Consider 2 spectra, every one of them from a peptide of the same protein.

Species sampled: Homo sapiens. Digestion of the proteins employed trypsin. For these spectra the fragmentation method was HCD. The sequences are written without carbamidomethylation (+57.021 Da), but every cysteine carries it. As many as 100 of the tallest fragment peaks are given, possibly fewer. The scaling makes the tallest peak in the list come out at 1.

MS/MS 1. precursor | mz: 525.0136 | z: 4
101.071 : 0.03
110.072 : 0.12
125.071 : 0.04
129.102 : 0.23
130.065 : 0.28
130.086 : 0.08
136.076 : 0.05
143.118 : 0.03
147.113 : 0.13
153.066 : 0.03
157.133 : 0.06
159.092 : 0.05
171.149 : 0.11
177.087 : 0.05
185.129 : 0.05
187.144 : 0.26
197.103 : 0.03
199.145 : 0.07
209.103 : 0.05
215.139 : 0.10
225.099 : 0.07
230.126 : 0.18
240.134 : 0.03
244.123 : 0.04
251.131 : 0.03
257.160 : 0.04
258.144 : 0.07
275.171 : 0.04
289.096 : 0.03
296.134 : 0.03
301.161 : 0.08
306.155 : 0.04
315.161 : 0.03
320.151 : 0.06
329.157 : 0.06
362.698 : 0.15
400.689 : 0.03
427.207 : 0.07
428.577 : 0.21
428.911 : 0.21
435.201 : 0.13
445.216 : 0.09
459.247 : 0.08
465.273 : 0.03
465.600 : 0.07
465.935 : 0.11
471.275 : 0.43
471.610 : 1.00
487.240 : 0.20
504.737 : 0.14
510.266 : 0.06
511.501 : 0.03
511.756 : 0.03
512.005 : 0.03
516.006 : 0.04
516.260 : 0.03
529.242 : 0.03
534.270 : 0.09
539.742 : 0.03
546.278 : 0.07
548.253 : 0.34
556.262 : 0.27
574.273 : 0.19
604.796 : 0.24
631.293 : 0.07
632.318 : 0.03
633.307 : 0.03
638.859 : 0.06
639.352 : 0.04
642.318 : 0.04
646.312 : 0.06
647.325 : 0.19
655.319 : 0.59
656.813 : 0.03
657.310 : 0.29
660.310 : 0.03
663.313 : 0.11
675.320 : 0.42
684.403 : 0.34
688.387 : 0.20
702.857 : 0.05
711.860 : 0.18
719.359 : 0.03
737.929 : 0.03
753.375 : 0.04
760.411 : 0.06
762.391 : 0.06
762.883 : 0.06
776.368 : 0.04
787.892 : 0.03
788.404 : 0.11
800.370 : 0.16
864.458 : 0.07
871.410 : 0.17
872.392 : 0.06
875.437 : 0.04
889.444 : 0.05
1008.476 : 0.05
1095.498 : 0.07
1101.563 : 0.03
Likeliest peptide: RGSWSTLTLSHAHEVCQK (0.99)
Fragment assignments: 101.071 -> imm(Q), 110.072 -> imm(H), 129.102 -> y1-H2O, 130.086 -> y1-NH3, 147.113 -> y1, 159.092 -> imm(W), 187.144 -> int TL-CO, 197.103 -> b2-NH3, 209.103 -> int HA, 215.139 -> int TL, 225.099 -> int SH, 244.123 -> b4^2+, 257.160 -> y2-H2O, 258.144 -> y2-NH3, 275.171 -> y2, 289.096 -> int CQ, 296.134 -> int SHA, 301.161 -> b3, 329.157 -> b6-H2O^2+, 400.689 -> y6^2+, 427.207 -> y7-H2O^2+, 435.201 -> y3, 459.247 -> a4, 487.240 -> b4, 504.737 -> y8^2+, 516.260 -> y4-H2O, 534.270 -> y4, 539.742 -> y9-NH3^2+, 546.278 -> a5, 548.253 -> y9^2+, 556.262 -> b5-H2O, 574.273 -> b5, 604.796 -> y10^2+, 646.312 -> y11-H2O^2+, 647.325 -> a6, 655.319 -> y11^2+, 657.310 -> b6-H2O, 663.313 -> y5, 675.320 -> b6, 702.857 -> y12-H2O^2+, 711.860 -> y12^2+, 753.375 -> y13-H2O^2+, 760.411 -> a7, 762.391 -> y13^2+, 788.404 -> b7, 800.370 -> y6, 871.410 -> y7, 889.444 -> b8, 1008.476 -> y8, 1095.498 -> y9

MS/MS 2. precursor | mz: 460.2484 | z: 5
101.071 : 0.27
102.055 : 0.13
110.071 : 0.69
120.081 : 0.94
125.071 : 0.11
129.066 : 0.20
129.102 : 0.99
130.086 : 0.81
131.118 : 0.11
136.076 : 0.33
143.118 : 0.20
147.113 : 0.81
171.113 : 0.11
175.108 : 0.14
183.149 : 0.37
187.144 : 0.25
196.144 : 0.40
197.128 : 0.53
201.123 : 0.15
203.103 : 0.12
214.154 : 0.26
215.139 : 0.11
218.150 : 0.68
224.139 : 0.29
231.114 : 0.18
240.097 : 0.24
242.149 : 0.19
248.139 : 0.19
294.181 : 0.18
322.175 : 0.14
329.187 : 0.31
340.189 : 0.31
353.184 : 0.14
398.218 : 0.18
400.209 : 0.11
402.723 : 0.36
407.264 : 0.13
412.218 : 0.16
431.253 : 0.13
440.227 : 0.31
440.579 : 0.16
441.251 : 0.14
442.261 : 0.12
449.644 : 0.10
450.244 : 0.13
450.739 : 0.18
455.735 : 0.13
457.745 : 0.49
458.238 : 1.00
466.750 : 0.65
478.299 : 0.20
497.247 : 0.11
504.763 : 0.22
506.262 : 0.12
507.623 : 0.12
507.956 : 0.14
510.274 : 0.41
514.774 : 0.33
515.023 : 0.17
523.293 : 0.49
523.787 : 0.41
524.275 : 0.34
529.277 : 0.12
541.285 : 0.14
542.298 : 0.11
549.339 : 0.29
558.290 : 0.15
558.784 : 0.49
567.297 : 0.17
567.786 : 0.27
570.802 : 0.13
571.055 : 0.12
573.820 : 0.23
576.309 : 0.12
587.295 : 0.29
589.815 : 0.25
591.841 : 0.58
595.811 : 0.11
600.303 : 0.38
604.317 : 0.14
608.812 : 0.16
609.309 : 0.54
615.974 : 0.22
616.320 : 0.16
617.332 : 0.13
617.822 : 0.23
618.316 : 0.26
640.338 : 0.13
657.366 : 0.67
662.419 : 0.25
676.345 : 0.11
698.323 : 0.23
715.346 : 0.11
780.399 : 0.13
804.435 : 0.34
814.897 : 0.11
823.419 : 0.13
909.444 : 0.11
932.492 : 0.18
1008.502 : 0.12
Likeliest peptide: QLPIHRDGFSTLQFPRGEAK (0.99)
Fragment assignments: 101.071 -> a1, 102.055 -> imm(E), 110.071 -> imm(H), 120.081 -> imm(F), 129.102 -> y1-H2O, 130.086 -> y1-NH3, 147.113 -> y1, 187.144 -> int TL-CO, 197.128 -> int TL-H2O, 201.123 -> y2-NH3, 214.154 -> a2, 215.139 -> int TL, 218.150 -> y2, 224.139 -> b2-H2O, 242.149 -> b2, 322.175 -> b3-NH3, 329.187 -> y6^2+, 402.723 -> y7^2+, 440.227 -> int PRGE, 450.244 -> b8-H2O^2+, 450.739 -> b8-NH3^2+, 457.745 -> y8-H2O^2+, 458.238 -> y8-NH3^2+, 466.750 -> y8^2+, 514.774 -> y9-NH3^2+, 523.293 -> y9^2+, 524.275 -> b9-NH3^2+, 542.298 -> y5-H2O, 567.297 -> b10-H2O^2+, 567.786 -> b10-NH3^2+, 573.820 -> y10^2+, 608.812 -> y11-NH3^2+, 617.332 -> y11^2+, 617.822 -> b11-H2O^2+, 618.316 -> b11-NH3^2+, 640.338 -> y6-NH3, 657.366 -> y6, 804.435 -> y7, 932.492 -> y8

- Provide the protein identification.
  Disks large-associated protein 4 (DLGAP4, Q9Y2H0).

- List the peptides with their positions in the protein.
  QLPIHRDGFSTLQFPRGEAK (111-130), RGSWSTLTLSHAHEVCQK (291-308).

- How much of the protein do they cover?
  Coverage: 38 of 992 residues, 4%.